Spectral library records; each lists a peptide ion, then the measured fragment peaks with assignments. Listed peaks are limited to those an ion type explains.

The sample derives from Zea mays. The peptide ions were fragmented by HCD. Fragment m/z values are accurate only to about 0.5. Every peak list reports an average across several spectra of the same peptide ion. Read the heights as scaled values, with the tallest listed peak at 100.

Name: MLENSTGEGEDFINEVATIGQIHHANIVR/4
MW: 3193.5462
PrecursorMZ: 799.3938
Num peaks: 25
175.12 18 y1
217.22 23 a2
488.30 11 b4
501.35 13 y4
572.67 51 y5 or y10^2+
680.17 53 y12^2+
709.51 43 y6
710.51 13 y6 isotope
715.65 100 y13^2+
765.20 53 y14^2+
820.64 17 y15-H2O^2+
829.73 23 y15^2+
846.55 40 y7
847.52 19 y7 isotope
862.56 13 b8
886.69 72 y16^2+
959.68 15 y8
960.67 11 y8 isotope
1016.79 12 y18^2+
1144.71 35 y10
1145.69 20 y10 isotope
1163.51 21 b11
1164.57 14 b11 isotope
1257.73 14 y11
1310.63 11 b12
Confidence: 0.99

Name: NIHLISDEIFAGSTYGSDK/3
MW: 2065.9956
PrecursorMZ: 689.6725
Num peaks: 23
348.30 6 b3-NH3
349.21 13 y3
406.28 25 y4
478.33 35 b4
569.36 26 y5
591.49 31 b5
592.47 10 b5 isotope
670.38 16 y6
678.48 8 b6
757.44 22 y7
758.49 10 y7 isotope
793.54 20 b7
814.45 96 y8
815.45 29 y8 isotope
885.49 61 y9
886.52 20 y9 isotope
904.55 7 b8-H2O
922.55 100 b8
923.53 37 b8 isotope
1032.56 38 y10
1033.60 14 y10 isotope
1035.63 50 b9
1036.61 22 b9 isotope
Confidence: 0.99

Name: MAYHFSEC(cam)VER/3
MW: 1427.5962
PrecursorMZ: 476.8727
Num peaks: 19
136.00 40 immonium Y
158.14 10 y1-NH3
175.17 69 y1
203.12 11 b2
304.23 21 y2
403.28 25 y3
532.48 48 y8^2+
554.35 10 b9-H2O^2+
563.34 42 y4
564.34 13 y4 isotope
649.53 9 y10^2+
674.39 9 y5-H2O
692.40 26 y5
761.43 10 y6-H2O
779.44 84 y6
780.43 31 y6 isotope
926.54 100 y7
927.51 43 y7 isotope
1063.53 13 y8
Confidence: 0.99